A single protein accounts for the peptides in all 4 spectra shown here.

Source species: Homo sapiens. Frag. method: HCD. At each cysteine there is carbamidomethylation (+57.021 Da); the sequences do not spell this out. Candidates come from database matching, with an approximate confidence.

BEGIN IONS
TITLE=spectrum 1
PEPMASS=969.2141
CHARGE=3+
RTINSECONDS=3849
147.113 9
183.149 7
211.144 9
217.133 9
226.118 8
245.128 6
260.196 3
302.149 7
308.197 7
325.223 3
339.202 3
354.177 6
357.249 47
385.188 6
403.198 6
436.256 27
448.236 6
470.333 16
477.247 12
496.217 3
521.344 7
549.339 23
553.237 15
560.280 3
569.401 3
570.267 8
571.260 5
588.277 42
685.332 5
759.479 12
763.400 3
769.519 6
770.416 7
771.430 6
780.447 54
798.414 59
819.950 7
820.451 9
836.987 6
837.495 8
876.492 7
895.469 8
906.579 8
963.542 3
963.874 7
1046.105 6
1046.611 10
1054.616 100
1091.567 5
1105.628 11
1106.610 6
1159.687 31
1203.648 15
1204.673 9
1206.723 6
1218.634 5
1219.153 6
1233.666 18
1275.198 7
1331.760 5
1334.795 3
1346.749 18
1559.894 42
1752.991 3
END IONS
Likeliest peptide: PFGTGQPLPPLQIPQQTAQHSIVLPLK [99%]
Matched peaks:
- y_1, 147.113
- y_2, 260.196
- y_3, 357.249
- y_4, 470.333
- y_5, 569.401
- y_7, 769.519
- y_8, 906.579
- y_11, 1206.723
- y_12, 1334.795
- y_14, 1559.894
- y_14(2+), 780.447
- y_15(2+), 836.987
- y_19(2+), 1054.616
- y_21(2+), 1159.687
- b_2, 245.128
- b_3, 302.149
- b_4, 403.198
- b_6, 588.277
- b_7, 685.332
- b_8, 798.414
- b_9, 895.469
- b_12, 1233.666
- b_13, 1346.749
- b_24(2+), 1275.198
- y_19-17(2+), 1046.105
- b_4-18, 385.188
- b_6-18, 570.267
- a_2, 217.133
- a_6, 560.280
- a_8, 770.416
- precursor-17(3+), 963.542
- internal PL-28, 183.149
- internal PL, 211.144
- internal QP, 226.118
- internal PLP, 308.197
- internal QPL, 339.202
- internal PQQ, 354.177
- internal QPLP, 436.256
- internal PPLQI, 549.339
- y_15(2+) isotope, 837.495
- precursor-17(3+) isotope, 963.874
- y_19-17(2+) isotope, 1046.611

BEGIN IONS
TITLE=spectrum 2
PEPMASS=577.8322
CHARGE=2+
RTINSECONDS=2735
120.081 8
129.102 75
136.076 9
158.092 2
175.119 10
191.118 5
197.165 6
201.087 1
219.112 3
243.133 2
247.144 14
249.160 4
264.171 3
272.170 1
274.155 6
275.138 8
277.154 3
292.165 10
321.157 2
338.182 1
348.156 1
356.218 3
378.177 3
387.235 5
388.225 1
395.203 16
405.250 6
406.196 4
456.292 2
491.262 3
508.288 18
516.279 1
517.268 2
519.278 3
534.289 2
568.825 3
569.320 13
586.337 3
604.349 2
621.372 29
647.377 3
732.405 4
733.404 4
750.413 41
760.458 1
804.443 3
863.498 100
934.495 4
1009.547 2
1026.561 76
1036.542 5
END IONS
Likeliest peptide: KYLELLGYR [99%]
Matched peaks:
- y_1, 175.119
- y_2, 338.182
- y_3, 395.203
- y_4, 508.288
- y_5, 621.372
- y_6, 750.413
- y_7, 863.498
- y_8, 1026.561
- b_2, 292.165
- b_3, 405.250
- b_4, 534.289
- b_5, 647.377
- b_6, 760.458
- y_1-17, 158.092
- y_2-17, 321.157
- y_3-17, 378.177
- y_4-17, 491.262
- y_5-17, 604.349
- y_6-18, 732.405
- b_2-18, 274.155
- b_2-17, 275.138
- b_3-18, 387.235
- b_3-17, 388.225
- b_4-18, 516.279
- b_4-17, 517.268
- a_2, 264.171
- precursor-18(2+), 568.825
- precursor-17(2+), 569.320
- internal LE, 243.133
- internal YL-28, 249.160
- internal YL, 277.154
- internal LEL, 356.218
- internal YLE, 406.196
- internal YLEL, 519.278
- immonium Y, 136.076

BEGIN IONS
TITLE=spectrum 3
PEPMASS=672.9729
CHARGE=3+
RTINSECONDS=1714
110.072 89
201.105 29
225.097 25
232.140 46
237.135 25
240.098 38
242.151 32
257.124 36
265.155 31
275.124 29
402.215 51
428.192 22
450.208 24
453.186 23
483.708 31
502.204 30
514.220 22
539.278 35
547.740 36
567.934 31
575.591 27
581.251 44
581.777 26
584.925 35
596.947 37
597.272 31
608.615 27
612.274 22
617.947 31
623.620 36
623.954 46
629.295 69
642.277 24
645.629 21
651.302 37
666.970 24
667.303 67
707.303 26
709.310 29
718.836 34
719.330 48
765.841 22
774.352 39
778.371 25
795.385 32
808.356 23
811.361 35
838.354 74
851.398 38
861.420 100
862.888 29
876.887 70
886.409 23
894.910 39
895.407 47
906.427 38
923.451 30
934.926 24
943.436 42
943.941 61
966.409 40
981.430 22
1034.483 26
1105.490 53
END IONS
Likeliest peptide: MPSHQGAEQQQQQHHVF [99%]
Matched peaks:
- y_2, 265.155
- y_3, 402.215
- y_4, 539.278
- y_6, 795.385
- y_7, 923.451
- y_12(2+), 718.836
- y_14(2+), 851.398
- y_14(3+), 567.934
- y_15(2+), 894.910
- y_15(3+), 596.947
- y_16(2+), 943.436
- y_16(3+), 629.295
- b_5, 581.251
- b_7, 709.310
- b_8, 838.354
- b_9, 966.409
- b_9(2+), 483.708
- b_10(2+), 547.740
- b_14(2+), 808.356
- b_15(2+), 876.887
- y_6-17, 778.371
- y_7-17, 906.427
- y_8-17, 1034.483
- y_9-17(2+), 581.777
- y_13-17(2+), 774.352
- y_15-17(2+), 886.409
- y_16-17(2+), 934.926
- a_2, 201.105
- precursor-18(3+), 666.970
- precursor-17(3+), 667.303
- internal SH, 225.097
- internal HV, 237.135
- internal QQ, 257.124
- internal HH, 275.124
- internal PSHQ, 450.208
- immonium H, 110.072
- y_15(2+) isotope, 895.407
- y_16(2+) isotope, 943.941

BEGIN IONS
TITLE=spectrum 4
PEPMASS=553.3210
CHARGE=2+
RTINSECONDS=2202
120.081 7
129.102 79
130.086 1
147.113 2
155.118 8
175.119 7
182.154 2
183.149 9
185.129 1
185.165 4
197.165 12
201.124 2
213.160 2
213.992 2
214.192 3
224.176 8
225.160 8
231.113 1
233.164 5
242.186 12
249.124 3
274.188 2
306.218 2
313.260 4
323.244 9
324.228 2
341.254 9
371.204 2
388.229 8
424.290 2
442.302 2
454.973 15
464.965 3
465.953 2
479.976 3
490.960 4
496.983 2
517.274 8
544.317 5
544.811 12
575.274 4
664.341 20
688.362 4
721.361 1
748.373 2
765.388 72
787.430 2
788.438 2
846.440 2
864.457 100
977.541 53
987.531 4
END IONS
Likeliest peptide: KLVTFENVR [99%]
Matched peaks:
- y_1, 175.119
- y_2, 274.188
- y_3, 388.229
- y_4, 517.274
- y_5, 664.341
- y_6, 765.388
- y_7, 864.457
- y_8, 977.541
- b_2, 242.186
- b_3, 341.254
- b_4, 442.302
- y_3-17, 371.204
- y_7-18, 846.440
- b_2-18, 224.176
- b_2-17, 225.160
- b_3-18, 323.244
- b_3-17, 324.228
- b_4-18, 424.290
- a_2, 214.192
- a_3, 313.260
- precursor-18(2+), 544.317
- precursor-17(2+), 544.811
- internal LV-28, 185.165
- internal VT, 201.124
- internal LV, 213.160
- internal TF-18, 231.113
- internal TF, 249.124
- immonium F, 120.081

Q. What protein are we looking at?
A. Protein transport protein Sec31A (SEC31A, O94979).

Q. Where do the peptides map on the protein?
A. PFGTGQPLPPLQIPQQTAQHSIVLPLK (358-384), KLVTFENVR (403-411), MPSHQGAEQQQQQHHVF (412-428), KYLELLGYR (488-496).

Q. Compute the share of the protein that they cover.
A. 5% of the protein: 62 of 1220 residues.